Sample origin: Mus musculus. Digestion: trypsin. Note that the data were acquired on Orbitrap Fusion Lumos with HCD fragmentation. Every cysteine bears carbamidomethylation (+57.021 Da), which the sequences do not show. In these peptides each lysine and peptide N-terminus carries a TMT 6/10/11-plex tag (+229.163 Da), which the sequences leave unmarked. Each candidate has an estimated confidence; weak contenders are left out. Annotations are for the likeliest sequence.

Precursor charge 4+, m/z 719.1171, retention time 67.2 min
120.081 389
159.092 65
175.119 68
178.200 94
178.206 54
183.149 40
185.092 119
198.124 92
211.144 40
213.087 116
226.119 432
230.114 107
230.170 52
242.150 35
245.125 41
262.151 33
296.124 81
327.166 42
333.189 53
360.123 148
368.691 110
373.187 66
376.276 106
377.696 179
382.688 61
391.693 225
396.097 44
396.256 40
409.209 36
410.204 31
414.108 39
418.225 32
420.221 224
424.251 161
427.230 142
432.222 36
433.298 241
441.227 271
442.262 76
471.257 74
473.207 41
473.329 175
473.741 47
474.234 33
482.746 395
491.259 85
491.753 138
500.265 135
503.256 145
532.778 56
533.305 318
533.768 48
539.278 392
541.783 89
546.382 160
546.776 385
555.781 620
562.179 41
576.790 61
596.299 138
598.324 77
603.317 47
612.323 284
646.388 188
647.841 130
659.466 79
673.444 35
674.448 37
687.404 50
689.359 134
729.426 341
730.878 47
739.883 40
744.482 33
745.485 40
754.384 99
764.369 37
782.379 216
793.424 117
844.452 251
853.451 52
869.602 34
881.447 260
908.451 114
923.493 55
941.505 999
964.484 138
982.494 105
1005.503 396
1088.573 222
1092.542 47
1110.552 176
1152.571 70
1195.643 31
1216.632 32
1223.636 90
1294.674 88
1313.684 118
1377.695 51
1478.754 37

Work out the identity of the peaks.
imm F 120.081, imm W 159.092, y1 175.119, int PD-CO 185.092, int PQ-CO 198.124, int PD 213.087, int PQ 226.119, int TQ 230.114, intact tag 230.170, int QI 242.150, y2-NH3 245.125, y2 262.151, int TPQ 327.166, y3 333.189, int PDM(ox) 360.123, int PQF 373.187, b5-H2O++ 382.688, b5++ 391.693, a2 396.256, y4 420.221, b2 424.251, b6-H2O++ 432.222, b6++ 441.227, y9-CH4SO++ 471.257, int PDM(ox)I 473.207, int TPQF 474.234, b7-H2O++ 482.746, b7++ 491.753, y9++ 503.256, y5 533.305, b3 539.278, b8-H2O++ 546.776, b8++ 555.781, y10++ 576.790, b4 596.299, b9-H2O++ 603.317, b9++ 612.323, y6 646.388, b10++ 647.841, y7-CH4SO 729.426, a5 754.384, b5-H2O 764.369, b5 782.379, y7 793.424, y8-CH4SO 844.452, a6 853.451, b6 881.447, y8 908.451, y9-CH4SO 941.505, b7-H2O 964.484, b7 982.494, y9 1005.503, y10-CH4SO 1088.573, b8-H2O 1092.542, b8 1110.552, y10 1152.571, a9 1195.643, y11-CH4SO 1216.632, b9 1223.636, b10 1294.674, y12-CH4SO 1313.684, y12 1377.695

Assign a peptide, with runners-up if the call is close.
GHN(deam)GWVTQIATTPQFPDM(ox)ILSASR
How sure: very strong

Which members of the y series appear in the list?
y1, y2, y3, y4, y5, y6, y7, y8, y9, y10 and y12.